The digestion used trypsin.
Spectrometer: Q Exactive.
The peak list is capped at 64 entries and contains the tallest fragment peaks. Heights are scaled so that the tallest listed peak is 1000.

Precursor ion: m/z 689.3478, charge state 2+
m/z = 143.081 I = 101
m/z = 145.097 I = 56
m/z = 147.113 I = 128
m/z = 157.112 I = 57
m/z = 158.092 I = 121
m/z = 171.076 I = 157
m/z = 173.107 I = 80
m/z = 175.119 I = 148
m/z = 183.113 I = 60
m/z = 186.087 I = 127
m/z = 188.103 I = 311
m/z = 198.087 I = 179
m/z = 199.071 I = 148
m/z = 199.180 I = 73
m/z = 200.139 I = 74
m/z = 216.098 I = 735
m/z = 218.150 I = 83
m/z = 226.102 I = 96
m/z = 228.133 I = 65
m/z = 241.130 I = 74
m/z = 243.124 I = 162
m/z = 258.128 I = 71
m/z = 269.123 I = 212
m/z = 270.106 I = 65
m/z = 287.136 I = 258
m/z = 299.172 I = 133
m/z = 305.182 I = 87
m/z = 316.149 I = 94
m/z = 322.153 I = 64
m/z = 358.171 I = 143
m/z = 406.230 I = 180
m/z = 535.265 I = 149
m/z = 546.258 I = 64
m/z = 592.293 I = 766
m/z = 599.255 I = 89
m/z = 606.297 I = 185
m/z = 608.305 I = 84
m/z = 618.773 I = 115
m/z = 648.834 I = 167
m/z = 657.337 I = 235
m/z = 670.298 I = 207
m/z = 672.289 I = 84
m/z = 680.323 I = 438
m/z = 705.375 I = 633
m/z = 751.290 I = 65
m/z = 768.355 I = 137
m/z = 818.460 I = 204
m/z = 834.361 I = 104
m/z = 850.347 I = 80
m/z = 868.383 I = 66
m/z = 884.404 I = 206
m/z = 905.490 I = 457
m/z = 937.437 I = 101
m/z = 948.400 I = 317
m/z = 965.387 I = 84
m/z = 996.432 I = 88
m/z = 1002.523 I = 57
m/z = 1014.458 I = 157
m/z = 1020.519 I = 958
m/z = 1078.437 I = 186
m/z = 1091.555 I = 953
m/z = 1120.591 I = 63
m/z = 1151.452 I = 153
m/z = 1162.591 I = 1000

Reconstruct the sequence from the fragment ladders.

For precursor m/z 689.3478 and charge 2+: neutral mass 1376.681 Da.

The y series goes from the C-terminus, and its starting value is water plus a proton (19.018):
y1 147.113: +128.095 = K
y2 218.150: +71.037 = A
y3 305.182: +87.032 = S
y4 406.230: +101.048 = T
y(n) 592.293: +186.063 = a gap (could be W, or A + D, or E + G, in either order)
y(n) 705.375: +113.082 = L/I
y(n) 818.460: +113.085 = L/I
y(n) 905.490: +87.030 = S
y(n) 1020.519: +115.029 = D
y(n) 1091.555: +71.036 = A
y(n) 1162.591: +71.036 = A
Spacing between the final y ion and MH+: 215.10 = a gap (could be N + T, or Q + S, in either order)

b-ion series, N-terminus onward, starting at 1.007 (a proton):
b2 216.098: +215.091 = a gap (could be N + T, or Q + S, in either order)
b3 287.136: +71.038 = A
b4 358.171: +71.035 = A

Result: (215.091 Da)AADSLL(186.063 Da)TSAK, incomplete where a mass is shown. Any L could be I.

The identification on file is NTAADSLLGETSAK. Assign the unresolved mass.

- NT: calculated 215.091, observed 215.091
- GE: calculated 186.064, observed 186.063
Its calculated mass is 1376.678 Da, and the precursor gives 1376.681.

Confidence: 0.99
Peak assignments:
147.11 → y1
218.15 → y2
305.18 → y3
406.23 → y4
592.29 → y6
705.38 → y7
818.46 → y8
905.49 → y9
1020.52 → y10
1091.56 → y11
1162.59 → y12
216.10 → b2
287.14 → b3
358.17 → b4
200.14 → y2-18
198.09 → b2-18
199.07 → b2-17
269.12 → b3-18
270.11 → b3-17
188.10 → a2
143.08 → internal-AA
316.15 → internal-DSL